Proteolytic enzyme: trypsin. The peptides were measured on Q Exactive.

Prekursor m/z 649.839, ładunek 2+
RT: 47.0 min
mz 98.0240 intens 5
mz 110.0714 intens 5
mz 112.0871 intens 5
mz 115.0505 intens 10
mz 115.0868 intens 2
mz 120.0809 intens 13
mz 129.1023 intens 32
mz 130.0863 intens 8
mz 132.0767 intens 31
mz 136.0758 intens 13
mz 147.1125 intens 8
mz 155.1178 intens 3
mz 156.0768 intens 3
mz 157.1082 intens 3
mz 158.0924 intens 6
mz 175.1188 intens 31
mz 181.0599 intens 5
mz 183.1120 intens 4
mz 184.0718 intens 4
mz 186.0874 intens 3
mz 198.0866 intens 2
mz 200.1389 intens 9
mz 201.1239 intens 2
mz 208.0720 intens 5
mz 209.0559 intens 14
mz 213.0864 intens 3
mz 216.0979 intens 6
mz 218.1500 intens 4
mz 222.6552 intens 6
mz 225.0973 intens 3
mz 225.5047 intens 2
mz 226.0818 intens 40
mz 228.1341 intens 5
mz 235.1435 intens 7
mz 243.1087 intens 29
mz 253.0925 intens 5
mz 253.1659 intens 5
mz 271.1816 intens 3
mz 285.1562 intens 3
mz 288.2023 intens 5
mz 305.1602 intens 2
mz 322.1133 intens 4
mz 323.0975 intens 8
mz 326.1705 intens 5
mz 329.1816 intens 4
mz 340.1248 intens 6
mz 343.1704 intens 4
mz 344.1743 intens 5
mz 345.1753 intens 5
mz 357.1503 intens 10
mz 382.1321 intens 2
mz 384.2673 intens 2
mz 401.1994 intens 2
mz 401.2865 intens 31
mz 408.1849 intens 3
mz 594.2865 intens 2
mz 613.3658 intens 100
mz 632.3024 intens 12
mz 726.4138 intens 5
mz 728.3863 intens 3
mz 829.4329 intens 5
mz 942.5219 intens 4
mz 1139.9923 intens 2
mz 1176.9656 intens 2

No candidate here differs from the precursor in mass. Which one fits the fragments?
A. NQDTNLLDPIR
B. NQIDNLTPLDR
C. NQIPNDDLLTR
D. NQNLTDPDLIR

The peptide is NQNLTDPDLIR (D). Matched b and y ion counts: 4 for A, 2 for B, 2 for C and 9 for D.

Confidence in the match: 99%
Fragment ions:
y1 175.12
y2 288.20
y3 401.29
y5 613.37
y6 728.39
y7 829.43
y8 942.52
b2 243.11
b3 357.15
y1-H2O 157.11
y1-NH3 158.09
b2-H2O 225.10
b2-NH3 226.08
b3-NH3 340.12
internal NL-CO 200.14
internal DP 213.09
internal NL 228.13
internal PDL 326.17
internal NLT 329.18
imm(R-NH3) 112.09